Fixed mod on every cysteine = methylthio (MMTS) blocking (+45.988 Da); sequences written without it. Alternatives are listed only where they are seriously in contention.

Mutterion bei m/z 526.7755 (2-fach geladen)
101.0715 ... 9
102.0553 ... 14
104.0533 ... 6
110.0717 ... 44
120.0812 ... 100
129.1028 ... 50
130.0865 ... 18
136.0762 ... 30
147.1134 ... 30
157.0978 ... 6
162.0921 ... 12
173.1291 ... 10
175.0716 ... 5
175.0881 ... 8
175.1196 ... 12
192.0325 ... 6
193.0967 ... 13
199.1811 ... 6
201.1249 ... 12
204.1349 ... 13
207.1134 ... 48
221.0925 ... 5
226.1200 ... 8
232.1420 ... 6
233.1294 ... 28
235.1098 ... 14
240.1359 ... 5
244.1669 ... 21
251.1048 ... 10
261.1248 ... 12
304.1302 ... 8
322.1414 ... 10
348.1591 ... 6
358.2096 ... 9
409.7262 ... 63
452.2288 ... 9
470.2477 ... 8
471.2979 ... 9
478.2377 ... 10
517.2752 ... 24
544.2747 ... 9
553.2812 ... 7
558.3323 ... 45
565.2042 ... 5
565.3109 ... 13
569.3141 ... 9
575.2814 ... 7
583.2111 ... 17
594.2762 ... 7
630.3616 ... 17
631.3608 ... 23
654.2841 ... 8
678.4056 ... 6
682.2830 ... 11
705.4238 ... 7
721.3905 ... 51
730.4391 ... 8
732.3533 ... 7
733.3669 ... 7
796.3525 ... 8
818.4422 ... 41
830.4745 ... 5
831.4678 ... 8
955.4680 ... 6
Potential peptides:
1) FSPYSLNPK (confidence 99%)
Mods: none; Elemental formula: C50H73N11O14; Calculated monoisotopic mass: 1051.5338 Da; Precursor mass error: +2.5 ppm; Explained intensity: 59%; Bond coverage: 7 of 8; From protein: Protein MSS51, mitochondrial (MSS51, P32335); Organism: Saccharomyces cerevisiae; Stretches of unproven order: F1-S2
Fragment annotation:
mz,ion
120.0812,immonium F
129.1028,y1-H2O
130.0865,y1-NH3
136.0762,immonium Y
147.1134,y1
173.1291,int. SL-CO
201.1249,int. SL
207.1134,a2
233.1294,int. PY-CO
235.1098,b2
244.1669,y2
251.1048,int. YS
261.1248,int. PY
348.1591,int. SPY
358.2096,y3
409.7262,y7^2
471.2979,y4
558.3323,y5
575.2814,int. PYSLN
721.3905,y6
818.4422,y7

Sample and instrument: Sample origin: Saccharomyces cerevisiae. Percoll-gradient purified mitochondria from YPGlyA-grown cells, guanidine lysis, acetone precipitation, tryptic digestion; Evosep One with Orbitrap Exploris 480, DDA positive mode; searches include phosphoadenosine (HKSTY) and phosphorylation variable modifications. Recorded for this sample: material: mitochondria; method: Orbitrap Exploris 480, DDA positive mode. The proteins were cleaved with trypsin.